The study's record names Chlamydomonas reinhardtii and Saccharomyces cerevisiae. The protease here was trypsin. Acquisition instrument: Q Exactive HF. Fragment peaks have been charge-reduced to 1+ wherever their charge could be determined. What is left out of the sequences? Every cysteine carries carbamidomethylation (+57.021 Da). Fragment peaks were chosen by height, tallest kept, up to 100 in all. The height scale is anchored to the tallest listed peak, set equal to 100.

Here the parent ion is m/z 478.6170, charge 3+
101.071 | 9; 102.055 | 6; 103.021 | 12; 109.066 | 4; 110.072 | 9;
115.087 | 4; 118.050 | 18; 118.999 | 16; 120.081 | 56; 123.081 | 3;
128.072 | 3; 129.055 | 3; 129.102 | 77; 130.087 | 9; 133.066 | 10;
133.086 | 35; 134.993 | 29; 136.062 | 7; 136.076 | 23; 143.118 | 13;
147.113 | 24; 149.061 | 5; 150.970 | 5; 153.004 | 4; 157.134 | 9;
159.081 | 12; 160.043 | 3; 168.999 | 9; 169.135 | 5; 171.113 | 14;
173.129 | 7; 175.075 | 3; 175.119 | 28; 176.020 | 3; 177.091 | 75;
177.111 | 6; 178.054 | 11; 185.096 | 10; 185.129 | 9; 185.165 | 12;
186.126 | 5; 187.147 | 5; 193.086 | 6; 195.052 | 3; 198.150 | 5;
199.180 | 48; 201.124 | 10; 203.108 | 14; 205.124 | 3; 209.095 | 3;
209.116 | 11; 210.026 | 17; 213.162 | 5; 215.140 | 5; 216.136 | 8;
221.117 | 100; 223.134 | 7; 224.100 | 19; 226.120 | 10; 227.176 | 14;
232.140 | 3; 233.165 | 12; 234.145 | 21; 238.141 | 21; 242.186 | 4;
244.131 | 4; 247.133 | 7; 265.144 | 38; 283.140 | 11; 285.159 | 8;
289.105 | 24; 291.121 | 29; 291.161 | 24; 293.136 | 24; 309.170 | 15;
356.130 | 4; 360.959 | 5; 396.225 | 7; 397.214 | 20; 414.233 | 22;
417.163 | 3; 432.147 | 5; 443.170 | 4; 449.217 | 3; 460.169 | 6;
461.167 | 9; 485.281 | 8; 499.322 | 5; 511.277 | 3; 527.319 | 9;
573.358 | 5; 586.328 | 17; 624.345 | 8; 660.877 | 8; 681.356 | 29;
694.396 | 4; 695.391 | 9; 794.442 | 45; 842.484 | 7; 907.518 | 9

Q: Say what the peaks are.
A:
  147.113 y1
  234.145 y2
  397.214 y3
  681.356 y6
  794.442 y7
  907.518 y8
  660.877 y12++
  227.176 b2
  527.319 b5
  129.102 y1-H2O
  130.087 y1-NH3
  216.136 y2-H2O
  247.133 y4-NH3++
  199.180 a2
  499.322 a5
  414.233 int(LGDK)
  136.076 immonium Y

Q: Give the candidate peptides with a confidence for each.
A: ILGDKILGNLYSK (very strong)

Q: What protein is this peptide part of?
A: Nucleoporin NUP188 (NUP188, P52593, Saccharomyces cerevisiae), residues 834 to 846.